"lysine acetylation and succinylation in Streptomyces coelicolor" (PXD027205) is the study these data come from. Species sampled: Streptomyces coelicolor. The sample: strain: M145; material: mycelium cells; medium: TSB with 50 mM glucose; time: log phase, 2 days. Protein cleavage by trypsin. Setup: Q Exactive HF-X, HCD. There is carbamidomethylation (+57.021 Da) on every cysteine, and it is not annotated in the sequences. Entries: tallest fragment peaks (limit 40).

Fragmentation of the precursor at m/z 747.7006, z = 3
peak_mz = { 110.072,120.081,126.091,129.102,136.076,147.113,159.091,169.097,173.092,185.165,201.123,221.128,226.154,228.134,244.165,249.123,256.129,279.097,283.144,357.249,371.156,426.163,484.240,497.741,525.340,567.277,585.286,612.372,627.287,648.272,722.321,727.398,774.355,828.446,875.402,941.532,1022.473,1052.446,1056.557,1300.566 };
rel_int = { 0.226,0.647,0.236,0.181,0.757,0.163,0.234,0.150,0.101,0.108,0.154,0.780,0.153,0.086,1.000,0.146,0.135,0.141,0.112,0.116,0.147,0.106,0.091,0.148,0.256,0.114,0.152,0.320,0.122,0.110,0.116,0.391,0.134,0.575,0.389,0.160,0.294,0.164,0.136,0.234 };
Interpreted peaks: 244.165 = y2; 221.128 = a2; 136.076 = Imm-Y; 120.081 = Imm-F; 828.446 = y8; 727.398 = y7; 875.402 = b7; 612.372 = y6; 1022.473 = b8; 525.340 = y5; 126.091 = Imm-K(ac)-17; 1300.566 = b10; 110.072 = Imm-H; 129.102 = y1-18; 147.113 = y1; 941.532 = y9; 226.154 = y2-18; 169.097 = int. PA; 371.156 = int. DSPA; 249.123 = b2; 279.097 = int. YD; 1056.557 = y10; 256.129 = int. SPA; 357.249 = y3; 648.272 = b5; 426.163 = int. FYD; 228.134 = int. GK[Acetyl]
Peptide: TFDFHGK[Acetyl]FYDLTDSPALPK 0.99
Mods: acetylation on K7 | Elemental formula: C106H149N23O31 | Monoisotopic mass: 2240.0790 Da | Precursor mass error: +0.4 ppm | Matched intensity: 82% | Bonds covered: 13 of 18 | Species: Streptomyces coelicolor | Neutral mass: 2240.080 Da